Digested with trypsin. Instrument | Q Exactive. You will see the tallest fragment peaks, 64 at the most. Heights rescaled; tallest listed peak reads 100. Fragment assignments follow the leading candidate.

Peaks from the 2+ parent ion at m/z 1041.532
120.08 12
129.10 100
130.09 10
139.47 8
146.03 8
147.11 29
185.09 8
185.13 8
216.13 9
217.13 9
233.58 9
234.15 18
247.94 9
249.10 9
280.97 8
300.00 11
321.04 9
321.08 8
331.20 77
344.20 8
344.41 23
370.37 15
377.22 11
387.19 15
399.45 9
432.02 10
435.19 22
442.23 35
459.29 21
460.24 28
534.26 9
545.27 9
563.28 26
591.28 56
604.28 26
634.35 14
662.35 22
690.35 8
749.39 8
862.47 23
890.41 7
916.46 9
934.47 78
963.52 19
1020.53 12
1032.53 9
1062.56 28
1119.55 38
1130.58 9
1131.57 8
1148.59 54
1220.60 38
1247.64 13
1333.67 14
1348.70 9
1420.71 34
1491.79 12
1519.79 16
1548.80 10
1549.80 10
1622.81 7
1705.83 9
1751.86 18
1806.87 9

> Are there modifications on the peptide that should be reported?
The answer is no.

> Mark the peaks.
y(1) +K (147.11), y(2) +S (234.15), y(3) +P (331.20), y(4) +E (460.24), y(5) +M (591.28), y(6) +V (690.35), y(8) +PF (934.47), y(10) +GQ (1119.55), y(11) +T (1220.60), y(12) +L (1333.67), y(13) +S (1420.71), y(14) +V (1519.79), y(16) +GE (1705.83), y(17) +T (1806.87), b(3) +KFT (377.22), b(5) +GE (563.28), b(6) +V (662.35), b(7) +S (749.39), b(8) +L (862.47), b(9) +T (963.52), b(10) +G (1020.53), b(11) +Q (1148.59), b(14) +PFV (1491.79), b(15) +M (1622.81), b(16) +E (1751.86), y(1)-H2O (129.10), y(1)-NH3 (130.09), y(2)-H2O (216.13), y(4)-H2O (442.23), y(8)-H2O (916.46), b(5)-H2O (545.27), b(11)-H2O (1130.58), b(11)-NH3 (1131.57), a(6) (634.35), p-H2O++ (1032.53), int(PS) (185.09), int(PFV) (344.20), int(TGEV) (387.19), int(FTGE) (435.19), int(PFVME) (604.28), immonium F (120.08)

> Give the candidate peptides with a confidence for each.
* KFTGEVSLTGQPFVMEPSK	0.99